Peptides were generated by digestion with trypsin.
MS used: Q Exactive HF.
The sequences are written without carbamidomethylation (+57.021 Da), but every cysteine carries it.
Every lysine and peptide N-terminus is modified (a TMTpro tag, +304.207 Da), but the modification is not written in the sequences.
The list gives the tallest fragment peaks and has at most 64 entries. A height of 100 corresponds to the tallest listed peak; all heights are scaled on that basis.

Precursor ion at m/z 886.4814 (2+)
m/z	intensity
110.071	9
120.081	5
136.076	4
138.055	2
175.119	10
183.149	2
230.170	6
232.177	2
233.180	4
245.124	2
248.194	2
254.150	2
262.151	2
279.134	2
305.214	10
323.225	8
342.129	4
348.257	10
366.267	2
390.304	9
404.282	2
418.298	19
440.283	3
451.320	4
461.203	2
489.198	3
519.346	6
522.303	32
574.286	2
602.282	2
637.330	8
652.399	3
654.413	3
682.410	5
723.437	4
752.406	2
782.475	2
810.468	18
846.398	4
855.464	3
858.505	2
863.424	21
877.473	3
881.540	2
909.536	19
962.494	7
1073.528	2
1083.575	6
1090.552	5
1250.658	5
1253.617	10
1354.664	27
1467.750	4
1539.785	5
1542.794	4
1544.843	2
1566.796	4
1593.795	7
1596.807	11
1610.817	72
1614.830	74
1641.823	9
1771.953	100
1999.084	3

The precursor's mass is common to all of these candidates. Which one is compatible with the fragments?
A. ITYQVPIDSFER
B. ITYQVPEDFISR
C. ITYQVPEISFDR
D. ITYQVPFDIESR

ITYQVPEDFISR, listed as B. Per candidate, the matched b and y ions number 11 for A, 15 for B, 12 for C and 12 for D.

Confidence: 99%
Interpreted peaks:
m/z 175.119: y(1)
m/z 262.151: y(2)
m/z 522.303: y(4)
m/z 637.330: y(5)
m/z 863.424: y(7)
m/z 962.494: y(8)
m/z 1090.552: y(9)
m/z 1253.617: y(10)
m/z 1354.664: y(11)
m/z 418.298: b(1)
m/z 519.346: b(2)
m/z 682.410: b(3)
m/z 810.468: b(4)
m/z 909.536: b(5)
m/z 1250.658: b(8)
m/z 245.124: y(2)-NH3
m/z 846.398: y(7)-NH3
m/z 1073.528: y(9)-NH3
m/z 390.304: a(1)
m/z 654.413: a(3)
m/z 782.475: a(4)
m/z 881.540: a(5)
m/z 877.473: p-H2O²⁺
m/z 1771.953: p
m/z 342.129: internal PED
m/z 489.198: internal PEDF
m/z 602.282: internal PEDFI
m/z 120.081: immonium F
m/z 136.076: immonium Y
m/z 305.214: intact tag